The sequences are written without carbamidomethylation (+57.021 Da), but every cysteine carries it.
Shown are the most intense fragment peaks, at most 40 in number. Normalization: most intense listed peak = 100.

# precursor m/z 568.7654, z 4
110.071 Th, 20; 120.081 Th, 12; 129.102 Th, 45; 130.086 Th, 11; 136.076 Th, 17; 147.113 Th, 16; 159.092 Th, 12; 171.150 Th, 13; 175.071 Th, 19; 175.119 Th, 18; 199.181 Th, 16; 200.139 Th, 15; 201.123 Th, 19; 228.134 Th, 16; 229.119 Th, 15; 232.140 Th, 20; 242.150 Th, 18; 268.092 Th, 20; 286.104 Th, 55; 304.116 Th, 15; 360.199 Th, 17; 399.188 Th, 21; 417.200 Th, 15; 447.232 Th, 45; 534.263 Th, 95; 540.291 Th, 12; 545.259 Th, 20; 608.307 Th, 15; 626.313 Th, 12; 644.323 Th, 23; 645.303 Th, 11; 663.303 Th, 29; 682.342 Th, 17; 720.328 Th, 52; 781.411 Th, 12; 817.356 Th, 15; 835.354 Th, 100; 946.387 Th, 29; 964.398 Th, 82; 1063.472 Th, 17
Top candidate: TSQNSELNNM(ox)QDLVEDYKK (possible)
Measured neutral mass: 2271.032 Da
Annotation: 129.10 y_1-H2O | 130.09 y_1-NH3 | 136.08 imm Y | 147.11 y_1 | 682.34 y_5 | 781.41 y_6 | 1063.47 b_18++

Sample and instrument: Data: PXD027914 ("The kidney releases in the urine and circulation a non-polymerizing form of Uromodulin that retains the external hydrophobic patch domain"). The biological source of the sample is Homo sapiens. Sample details: material: urine; method: Orbitrap Exploris 480, FAIMS 3 compensation voltages, 180 min gradient. Cleavage enzyme: trypsin. Note that fragmentation was by HCD.